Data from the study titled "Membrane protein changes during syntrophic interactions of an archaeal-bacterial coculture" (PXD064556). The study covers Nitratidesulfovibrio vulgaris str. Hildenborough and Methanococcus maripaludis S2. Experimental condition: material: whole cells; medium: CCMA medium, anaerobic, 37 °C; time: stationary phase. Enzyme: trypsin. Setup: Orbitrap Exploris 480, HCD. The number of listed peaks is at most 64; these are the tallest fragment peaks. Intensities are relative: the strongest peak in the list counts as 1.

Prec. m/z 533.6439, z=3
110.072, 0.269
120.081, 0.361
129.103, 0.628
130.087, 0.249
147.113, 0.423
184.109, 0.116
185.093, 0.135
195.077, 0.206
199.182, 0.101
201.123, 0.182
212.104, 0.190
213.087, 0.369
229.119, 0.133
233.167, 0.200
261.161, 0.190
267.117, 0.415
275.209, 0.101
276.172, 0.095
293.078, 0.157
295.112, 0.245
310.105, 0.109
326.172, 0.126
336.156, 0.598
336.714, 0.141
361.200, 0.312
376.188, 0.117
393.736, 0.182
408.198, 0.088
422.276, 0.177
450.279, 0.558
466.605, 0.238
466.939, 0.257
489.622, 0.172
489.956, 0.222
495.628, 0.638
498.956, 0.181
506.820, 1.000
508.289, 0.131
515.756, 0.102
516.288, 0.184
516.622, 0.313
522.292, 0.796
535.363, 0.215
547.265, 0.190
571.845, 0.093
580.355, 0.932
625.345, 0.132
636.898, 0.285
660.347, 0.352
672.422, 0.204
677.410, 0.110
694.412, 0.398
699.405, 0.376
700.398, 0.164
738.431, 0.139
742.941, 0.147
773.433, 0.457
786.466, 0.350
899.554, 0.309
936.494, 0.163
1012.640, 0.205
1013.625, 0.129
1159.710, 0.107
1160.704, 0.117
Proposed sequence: NPDIFLLNHLFKK
Conf.: 99%
PTMs: none | Calculated mass: 1597.8980 Da | Precursor error: +7.4 ppm | Share of listed intensity explained: 63% | Cleavages seen: 12 of 12 | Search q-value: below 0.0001 | From protein: Tol-Pal system protein TolB (tolB, Q726K4) | Protein's organism: Nitratidesulfovibrio vulgaris | Residues the ladder does not order: none
Peak identities: y1 (147.11), y2 (275.21), y3 (422.28), y4 (535.36), y5 (672.42), y5(2+) (336.71), y6 (786.47), y6(2+) (393.74), y7 (899.55), y7(2+) (450.28), y8 (1012.64), y8(2+) (506.82), y9 (1159.71), y9(2+) (580.36), y10(2+) (636.90), y11(2+) (694.41), y12(2+) (742.94), y12(3+) (495.63), b2 (212.10), y1-H2O (129.10), y1-NH3 (130.09), y9-NH3(2+) (571.85), b2-NH3 (195.08), b3-NH3 (310.11), a2 (184.11), internal PD-CO (185.09), internal DI-CO (201.12), internal PD (213.09), internal DI (229.12), internal IF-CO (233.17), internal IF (261.16), internal FK (276.17), internal PDI (326.17), internal DIF (376.19), internal PDIFLL (699.41), imm(H) (110.07), imm(F) (120.08), y9 isotope (1160.70)
Likely interfering peptide: MYLIADWR (2+), giving b2 (295.11), y2 (361.20), b3 (408.20), y4 (547.27), y5 (660.35), y6 (773.43), y7 (936.49)